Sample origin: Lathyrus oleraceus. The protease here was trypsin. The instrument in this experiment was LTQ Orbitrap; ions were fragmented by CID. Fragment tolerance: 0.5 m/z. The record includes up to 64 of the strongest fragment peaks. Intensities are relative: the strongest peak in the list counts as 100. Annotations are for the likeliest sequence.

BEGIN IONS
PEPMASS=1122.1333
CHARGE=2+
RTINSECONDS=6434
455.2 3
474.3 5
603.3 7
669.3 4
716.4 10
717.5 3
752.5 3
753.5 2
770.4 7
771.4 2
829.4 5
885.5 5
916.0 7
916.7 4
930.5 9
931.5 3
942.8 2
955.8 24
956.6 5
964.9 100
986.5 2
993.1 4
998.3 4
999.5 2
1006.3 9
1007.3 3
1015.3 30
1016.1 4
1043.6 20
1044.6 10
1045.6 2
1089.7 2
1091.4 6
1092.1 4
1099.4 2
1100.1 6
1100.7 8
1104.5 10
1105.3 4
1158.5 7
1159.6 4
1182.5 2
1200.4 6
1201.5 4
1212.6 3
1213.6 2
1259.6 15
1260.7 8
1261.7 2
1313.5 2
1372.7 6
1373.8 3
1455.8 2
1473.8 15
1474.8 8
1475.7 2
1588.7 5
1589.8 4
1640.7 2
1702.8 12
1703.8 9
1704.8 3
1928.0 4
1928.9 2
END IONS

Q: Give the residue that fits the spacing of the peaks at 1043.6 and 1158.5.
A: They sit 114.9 apart, and that matches aspartate (D) (residue mass 115.0).

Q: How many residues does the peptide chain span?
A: Residue count: 20.

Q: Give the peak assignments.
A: 474.3 y4, 603.3 y5, 716.4 y6, 829.4 y7, 930.5 y8, 1043.6 y9, 1158.5 y10, 1259.6 y11, 1372.7 y12, 1473.8 y13, 1588.7 y14, 1702.8 y15, 916.0 y16++, 1928.0 y17, 964.9 y17++, 1015.3 y18++, 770.4 b7, 1200.4 b11, 1640.7 b15, 885.5 b16++, 1455.8 y13-H2O, 1182.5 b11-H2O, 717.5 y6 iso1, 771.4 b7 iso1, 931.5 y8 iso1, 1044.6 y9 iso1, 1159.6 y10 iso1, 1201.5 b11 iso1, 1260.7 y11 iso1, 1373.8 y12 iso1, 1474.8 y13 iso1, 1589.8 y14 iso1, 1703.8 y15 iso1, 1928.9 y17 iso1

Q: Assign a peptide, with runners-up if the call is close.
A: TITPKNDTLTDLTIIEVLSR
Conf.: almost certain, 99%